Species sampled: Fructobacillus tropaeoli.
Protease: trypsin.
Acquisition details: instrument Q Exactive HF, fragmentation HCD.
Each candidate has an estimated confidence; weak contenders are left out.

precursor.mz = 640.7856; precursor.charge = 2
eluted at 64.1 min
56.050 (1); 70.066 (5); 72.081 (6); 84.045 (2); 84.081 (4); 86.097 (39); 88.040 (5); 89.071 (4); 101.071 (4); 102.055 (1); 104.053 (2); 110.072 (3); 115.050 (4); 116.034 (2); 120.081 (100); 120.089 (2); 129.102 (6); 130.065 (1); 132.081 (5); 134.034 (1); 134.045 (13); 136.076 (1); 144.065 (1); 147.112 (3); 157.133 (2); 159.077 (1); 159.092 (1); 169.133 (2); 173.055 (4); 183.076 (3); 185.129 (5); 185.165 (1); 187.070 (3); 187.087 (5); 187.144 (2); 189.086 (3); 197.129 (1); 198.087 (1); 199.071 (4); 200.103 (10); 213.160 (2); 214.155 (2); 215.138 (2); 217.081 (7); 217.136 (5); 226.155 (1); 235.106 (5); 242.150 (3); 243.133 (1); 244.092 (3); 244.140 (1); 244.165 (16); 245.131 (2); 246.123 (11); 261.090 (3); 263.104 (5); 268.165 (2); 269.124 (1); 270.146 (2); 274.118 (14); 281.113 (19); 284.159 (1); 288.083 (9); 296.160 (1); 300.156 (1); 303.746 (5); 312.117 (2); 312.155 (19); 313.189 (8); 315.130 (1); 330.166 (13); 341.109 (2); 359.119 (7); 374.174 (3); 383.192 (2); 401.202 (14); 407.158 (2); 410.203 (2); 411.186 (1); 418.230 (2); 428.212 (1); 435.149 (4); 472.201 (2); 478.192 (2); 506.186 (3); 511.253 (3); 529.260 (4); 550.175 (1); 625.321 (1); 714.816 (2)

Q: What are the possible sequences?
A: DTLAQIADGDFD (confident, 99%)

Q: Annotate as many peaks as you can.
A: 84.045 imm Q-NH3, 86.097 imm L/I, 88.040 a1, 101.071 imm Q, 116.034 y1-H2O, 120.081 imm F, 134.045 y1, 157.133 LA-CO internal, 159.077 AD-CO internal, 173.055 DG internal, 185.129 LA internal, 187.070 AD internal, 187.144 TL-CO internal, 189.086 a2, 197.129 TL-H2O internal, 199.071 b2-H2O, 200.103 AQ internal, 214.155 QI-CO internal, 215.138 TL internal, 217.081 b2, 242.150 QI internal, 244.092 ADG internal, 263.104 y2-H2O, 281.113 y2, 288.083 DGD internal, 300.156 IAD internal, 312.155 b3-H2O, 313.189 LAQ internal, 330.166 b3, 359.119 ADGD internal, 383.192 b4-H2O, 401.202 b4, 428.212 QIAD internal, 435.149 y4-H2O, 511.253 b5-H2O, 529.260 b5, 550.175 y5-H2O, 625.321 b6-NH3

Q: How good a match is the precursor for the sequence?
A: Calc. m/z 640.7857, error -0.1 ppm.

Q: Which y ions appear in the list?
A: y1 and y2.

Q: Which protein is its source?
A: Periplasmic deferrochelatase/peroxidase EfeB (EfeB) (R53137_KAKDMLNK_00457, A0ABM9MQQ3), residues 308 to 319; it is shared, with other genes numbering 1.